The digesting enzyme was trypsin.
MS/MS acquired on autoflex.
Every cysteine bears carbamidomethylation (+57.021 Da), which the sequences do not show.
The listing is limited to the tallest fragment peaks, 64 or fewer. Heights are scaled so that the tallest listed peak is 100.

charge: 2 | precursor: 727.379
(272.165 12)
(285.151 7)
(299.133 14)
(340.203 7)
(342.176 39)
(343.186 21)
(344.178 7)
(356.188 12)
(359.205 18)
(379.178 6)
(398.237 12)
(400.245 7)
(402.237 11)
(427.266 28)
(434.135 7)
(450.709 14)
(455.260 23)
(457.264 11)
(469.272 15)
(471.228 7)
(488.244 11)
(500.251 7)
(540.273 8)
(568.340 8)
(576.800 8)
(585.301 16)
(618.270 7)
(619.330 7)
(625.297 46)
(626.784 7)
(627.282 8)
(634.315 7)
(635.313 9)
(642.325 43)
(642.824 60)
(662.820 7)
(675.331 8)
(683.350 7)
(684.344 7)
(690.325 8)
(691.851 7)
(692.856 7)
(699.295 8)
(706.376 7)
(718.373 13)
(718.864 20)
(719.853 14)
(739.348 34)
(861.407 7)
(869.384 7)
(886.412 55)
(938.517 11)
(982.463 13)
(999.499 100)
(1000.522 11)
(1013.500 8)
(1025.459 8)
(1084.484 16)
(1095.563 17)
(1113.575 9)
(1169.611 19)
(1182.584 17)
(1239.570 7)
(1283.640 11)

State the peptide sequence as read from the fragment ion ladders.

The precursor at m/z 727.379 with charge 2+ has a neutral mass of 1452.743 Da.

With water plus a proton (19.018) as the starting point, the y ladder from the C-terminus reads:
y2 272.165: +253.147 = perhaps P + R (order unknown)
y3 359.205: +87.040 = S
y4 488.244: +129.039 = E
y5 625.297: +137.053 = H
y6 739.348: +114.051 = N
y7 886.412: +147.064 = F
y8 999.499: +113.087 = L/I
y10 1169.611: +170.112 = perhaps A + V, or G + L/I (order unknown)
y11 1283.640: +114.029 = N
MH+ - last y ion: 170.11 = perhaps A + V, or G + L/I (order unknown)

b series, N-terminal residue first, counted from a proton (1.007):
b ion 285.151: +284.144 = perhaps F + H, or Q + R (order unknown)
b ion 342.176: +57.025 = G
b ion 455.260: +113.084 = L/I
b ion 568.340: +113.080 = L/I
b ion 1095.563: +527.223 = an unread stretch
b ion 1182.584: +87.021 = S
Spacing between the final b ion and MH+ minus water: 253.16 = perhaps P + R (order unknown)

Partial sequence: [170.11 Da]NGLLFNHES[253.147 Da]. Leu and Ile weigh the same, so both are written L.

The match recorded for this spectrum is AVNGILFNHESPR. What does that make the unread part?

Gap 170.11 -> AV (170.106)
Gap 253.147 -> PR (253.154)
Total: 1452.747 Da calculated, 1452.743 Da from the precursor.

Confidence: 0.99
Peak labels:
272.165,y2
359.205,y3
488.244,y4
625.297,y5
739.348,y6
886.412,y7
999.499,y8
500.251,y8++
1169.611,y10
585.301,y10++
1283.640,y11
642.325,y11++
691.851,y12++
285.151,b3
342.176,b4
455.260,b5
568.340,b6
1095.563,b10
1182.584,b11
471.228,y4-NH3
869.384,y7-NH3
982.463,y8-NH3
576.800,y10-NH3++
683.350,y12-NH3++
427.266,a5
718.373,precursor-H2O++
718.864,precursor-NH3++
398.237,internal-NGIL
642.824,y11++ M+1